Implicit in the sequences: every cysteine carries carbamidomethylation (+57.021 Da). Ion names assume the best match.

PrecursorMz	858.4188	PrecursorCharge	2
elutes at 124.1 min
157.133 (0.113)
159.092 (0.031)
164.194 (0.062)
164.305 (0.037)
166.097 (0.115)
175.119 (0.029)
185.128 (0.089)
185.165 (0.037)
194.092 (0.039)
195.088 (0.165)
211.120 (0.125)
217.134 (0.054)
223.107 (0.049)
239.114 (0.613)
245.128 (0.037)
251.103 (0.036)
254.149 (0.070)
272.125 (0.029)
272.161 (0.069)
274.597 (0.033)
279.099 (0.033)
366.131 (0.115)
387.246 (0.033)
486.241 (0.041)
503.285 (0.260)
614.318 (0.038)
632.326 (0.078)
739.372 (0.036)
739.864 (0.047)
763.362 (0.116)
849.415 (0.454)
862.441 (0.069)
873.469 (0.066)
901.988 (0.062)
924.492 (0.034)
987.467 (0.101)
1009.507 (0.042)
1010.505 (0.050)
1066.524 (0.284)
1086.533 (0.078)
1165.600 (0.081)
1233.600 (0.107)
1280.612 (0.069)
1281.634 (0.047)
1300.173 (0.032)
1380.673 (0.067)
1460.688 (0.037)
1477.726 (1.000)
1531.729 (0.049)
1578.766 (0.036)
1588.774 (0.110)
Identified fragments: y7 = 987.467 | y8 +V = 1086.533 | y9 +F = 1233.600 | y10 +F = 1380.673 | y11 +P = 1477.726 | y11²⁺ = 739.372 | y12 +T = 1578.766 | b2 +HT = 239.114 | y11-NH3 = 1460.688 | a2 = 211.120 | p-H2O²⁺ = 849.415 | int PF-CO = 217.134 | int PF = 245.128
What it could be:
- HTPFFVNYRPQFY (confidence 95%)
Theoretical neutral mass: 1714.8256 Da; Bond coverage: 6 of 12; Protein match: Elongation factor Tu (tufA, O66429); Location: 330-342; Organism: Aquifex aeolicus
Likely interfering peptide: ALSYDVGFVMEPSATK [z=2] - b2 = 185.128 | b3 = 272.161 | y5 = 503.285 | y6 = 632.326 | y7 = 763.362 | y9 = 1009.507 | y10 = 1066.524 | y12 = 1280.612

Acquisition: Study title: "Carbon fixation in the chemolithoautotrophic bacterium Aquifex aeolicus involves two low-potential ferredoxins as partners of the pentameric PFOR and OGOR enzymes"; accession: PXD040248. Sample origin: Aquifex aeolicus. Recorded for this sample: strain: VF5; material: cells; medium: SME mineral medium with H2/CO2 and thiosulfate; time: late exponential phase; extract: soluble fraction. Proteins were cut into peptides with trypsin. Instrument: Q Exactive; fragmentation: HCD.